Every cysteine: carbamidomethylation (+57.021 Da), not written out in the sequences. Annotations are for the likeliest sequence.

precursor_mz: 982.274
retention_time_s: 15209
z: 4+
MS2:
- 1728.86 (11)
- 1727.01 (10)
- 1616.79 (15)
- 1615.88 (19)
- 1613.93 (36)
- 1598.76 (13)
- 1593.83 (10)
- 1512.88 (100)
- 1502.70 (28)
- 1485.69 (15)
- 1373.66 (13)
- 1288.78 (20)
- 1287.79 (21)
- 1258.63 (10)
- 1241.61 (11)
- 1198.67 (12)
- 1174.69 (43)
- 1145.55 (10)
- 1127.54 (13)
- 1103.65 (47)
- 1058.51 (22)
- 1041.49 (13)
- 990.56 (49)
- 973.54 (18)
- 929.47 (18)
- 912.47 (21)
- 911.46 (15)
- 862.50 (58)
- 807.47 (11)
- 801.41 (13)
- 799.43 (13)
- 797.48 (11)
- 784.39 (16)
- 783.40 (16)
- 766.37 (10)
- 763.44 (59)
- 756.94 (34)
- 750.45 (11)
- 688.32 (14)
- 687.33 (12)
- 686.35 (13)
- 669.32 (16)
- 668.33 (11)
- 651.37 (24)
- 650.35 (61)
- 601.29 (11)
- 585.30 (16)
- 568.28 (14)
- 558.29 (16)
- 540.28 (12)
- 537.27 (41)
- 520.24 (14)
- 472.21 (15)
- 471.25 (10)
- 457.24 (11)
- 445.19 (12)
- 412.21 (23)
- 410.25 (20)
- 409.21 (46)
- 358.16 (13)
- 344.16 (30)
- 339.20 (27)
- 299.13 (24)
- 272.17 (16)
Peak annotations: y3 +FDK 409.21 | y4 +Q 537.27 | y5 +L 650.35 | y6 +L 763.44 | y7 +V 862.50 | y8 +Q 990.56 | y9 +L 1103.65 | y10 +A 1174.69 | y13 +PQL 1512.88 | y13^2+ 756.94 | y14 +T 1613.93 | y14^2+ 807.47 | y15 +I 1727.01 | b6 601.29 | b7 +S 688.32 | b8 +L 801.41 | b9 +Q 929.47 | b10 +E 1058.51 | b11 +S 1145.55 | b12 +L 1258.63 | b13 +D 1373.66 | b14 +E 1502.70 | b16 +LI 1728.86 | y4-NH3 520.24 | y8-NH3 973.54 | b3-H2O 299.13 | b8-H2O 783.40 | b8-NH3 784.39 | b9-H2O 911.46 | b10-NH3 1041.49 | b11-H2O 1127.54 | b12-NH3 1241.61 | b15-NH3 1598.76 | internal PQL 339.20 | internal QSQ 344.16 | internal LDE 358.16 | internal ESLD 445.19 | internal IQSQ 457.24 | internal LDEL 471.25 | internal QSQQ 472.21
Proposed sequence: NTTLGNSLQESLDELIQSQQITPQLALQVLLQFDK
Confidence: high, 99%
Mods: none
Cleavages seen: 21 of 34
Source protein: Transcription initiation factor IIA subunit 2 (GTF2A2, P52657)
Protein positions: 8-42

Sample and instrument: The sample under study is from Homo sapiens. Recorded for this sample: material: high-grade serous ovarian tumour tissue; clinical group: high-grade serous ovarian cancer. Enzyme: trypsin. Fragmentation was carried out by HCD.